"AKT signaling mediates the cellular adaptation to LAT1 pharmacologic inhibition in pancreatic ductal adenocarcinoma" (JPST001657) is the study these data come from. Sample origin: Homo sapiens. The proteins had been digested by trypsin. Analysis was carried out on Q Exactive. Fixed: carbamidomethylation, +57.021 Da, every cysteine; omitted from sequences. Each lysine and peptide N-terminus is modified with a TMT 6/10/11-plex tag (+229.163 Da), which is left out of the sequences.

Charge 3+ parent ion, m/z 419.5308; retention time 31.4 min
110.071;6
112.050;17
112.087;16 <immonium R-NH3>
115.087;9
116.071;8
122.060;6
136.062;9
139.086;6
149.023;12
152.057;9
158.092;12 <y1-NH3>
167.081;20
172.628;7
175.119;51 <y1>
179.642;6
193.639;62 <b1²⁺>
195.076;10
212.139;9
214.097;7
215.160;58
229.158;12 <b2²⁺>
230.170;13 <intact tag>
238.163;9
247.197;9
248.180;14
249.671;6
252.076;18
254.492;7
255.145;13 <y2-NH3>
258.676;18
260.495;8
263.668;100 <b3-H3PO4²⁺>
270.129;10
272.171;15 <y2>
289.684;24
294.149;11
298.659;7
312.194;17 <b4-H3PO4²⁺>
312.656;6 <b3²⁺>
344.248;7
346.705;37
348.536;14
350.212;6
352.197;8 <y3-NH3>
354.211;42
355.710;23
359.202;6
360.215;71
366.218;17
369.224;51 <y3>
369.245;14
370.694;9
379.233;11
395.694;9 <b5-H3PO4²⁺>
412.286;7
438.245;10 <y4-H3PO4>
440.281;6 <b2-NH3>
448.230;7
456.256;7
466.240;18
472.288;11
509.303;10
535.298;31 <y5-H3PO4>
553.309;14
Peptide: RAS(ph)PS(ph)PPR, 99%
Modifications: phosphorylation on S3 and phosphorylation on S5
Precursor mass error: +2.2 ppm
Matched intensity: 39%
Cleavages seen: 6 of 7
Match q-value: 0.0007
Protein: Zinc finger protein 318 (ZNF318, Q5VUA4)
Location: 67-74
Protein's organism: Homo sapiens
Measured neutral mass: 1255.571 Da